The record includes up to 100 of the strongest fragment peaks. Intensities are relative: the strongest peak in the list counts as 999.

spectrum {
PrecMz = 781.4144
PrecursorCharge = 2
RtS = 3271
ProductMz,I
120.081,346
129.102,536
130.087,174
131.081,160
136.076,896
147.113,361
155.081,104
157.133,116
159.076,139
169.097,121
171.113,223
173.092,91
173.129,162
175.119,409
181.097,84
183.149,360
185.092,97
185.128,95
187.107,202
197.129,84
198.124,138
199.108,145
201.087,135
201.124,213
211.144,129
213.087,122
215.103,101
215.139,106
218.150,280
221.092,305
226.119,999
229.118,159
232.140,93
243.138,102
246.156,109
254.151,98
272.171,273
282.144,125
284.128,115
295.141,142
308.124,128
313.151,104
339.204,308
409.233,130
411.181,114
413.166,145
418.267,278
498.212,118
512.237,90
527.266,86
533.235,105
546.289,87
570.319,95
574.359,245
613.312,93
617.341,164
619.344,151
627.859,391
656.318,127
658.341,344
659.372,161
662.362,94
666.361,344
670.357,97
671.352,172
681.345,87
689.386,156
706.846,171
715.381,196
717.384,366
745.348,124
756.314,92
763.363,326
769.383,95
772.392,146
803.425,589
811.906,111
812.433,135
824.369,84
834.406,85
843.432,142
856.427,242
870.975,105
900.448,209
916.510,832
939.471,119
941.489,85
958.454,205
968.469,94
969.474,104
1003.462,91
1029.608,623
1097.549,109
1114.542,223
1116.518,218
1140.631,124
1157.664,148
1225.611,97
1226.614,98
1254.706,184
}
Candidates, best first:
- YGSPQIINDGVSIAK | firm, 99%
Modifications: none; Calculated mass: 1560.8148 Da; Explained intensity: 36%; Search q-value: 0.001; Observed mass: 1560.814 Da
Peak annotations: {"129.102": "y1-H2O+", "130.087": "y1-NH3+", "136.076": "Y immonium", "147.113": "y1+", "201.124": "y2-NH3+", "218.150": "y2+", "221.092": "b2+", "295.141": "int. SPQ-H2O", "308.124": "b3+", "313.151": "int. SPQ", "339.204": "int. PQI", "418.267": "y4+", "533.235": "b5+", "574.359": "y6+", "619.344": "y12-NH3++", "627.859": "y12++", "662.362": "y13-H2O++", "689.386": "y7+", "803.425": "y8+", "856.427": "b8-NH3+", "916.510": "y9+", "1140.631": "y11-NH3+", "1157.664": "y11+", "1254.706": "y12+"}

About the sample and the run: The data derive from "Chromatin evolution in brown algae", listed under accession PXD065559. Conditions of this sample: organism: Undaria pinnatifida; medium: Provasoli enriched seawater; extract: acid-extracted histones, in-gel trypsin digest; method: Orbitrap Astral, data-dependent acquisition. Digestion of the proteins employed trypsin. The fragmentation method was HCD.